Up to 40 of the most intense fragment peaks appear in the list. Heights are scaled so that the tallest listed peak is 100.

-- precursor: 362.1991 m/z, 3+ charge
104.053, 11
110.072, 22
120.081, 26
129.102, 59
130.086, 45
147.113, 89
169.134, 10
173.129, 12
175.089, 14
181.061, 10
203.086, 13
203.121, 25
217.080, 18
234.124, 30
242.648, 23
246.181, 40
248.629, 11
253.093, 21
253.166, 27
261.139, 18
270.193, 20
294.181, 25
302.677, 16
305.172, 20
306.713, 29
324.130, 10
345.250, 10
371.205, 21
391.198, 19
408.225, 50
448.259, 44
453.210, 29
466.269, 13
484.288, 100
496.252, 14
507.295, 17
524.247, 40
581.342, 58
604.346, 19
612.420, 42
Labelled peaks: 147.113 [y1]; 129.102 [y1-H2O]; 130.086 [y1-NH3]; 448.259 [y4]; 246.181 [y2]; 524.247 [b5]; 453.210 [b4]; 110.072 [imm. H]; 496.252 [a5]; 173.129 [y3 2+]; 345.250 [y3]; 324.130 [internal-HDA]
Sequence: SLHDALCVVK - 0.99
Modified residues: none | Formula: C47H81N13O14S | Intensity explained: 37% | Precursor neutral mass: 1083.575 Da | Stretches of unproven order: S1-D4

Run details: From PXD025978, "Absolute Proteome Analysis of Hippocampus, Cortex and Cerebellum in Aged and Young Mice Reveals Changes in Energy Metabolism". Species: Mus musculus. Recorded for this sample: strain: C57BL/10J; extract: SDS lysate, MED FASP LysC and trypsin digest. Digestion was done with trypsin. Instrument and fragmentation method: Q Exactive HF, HCD.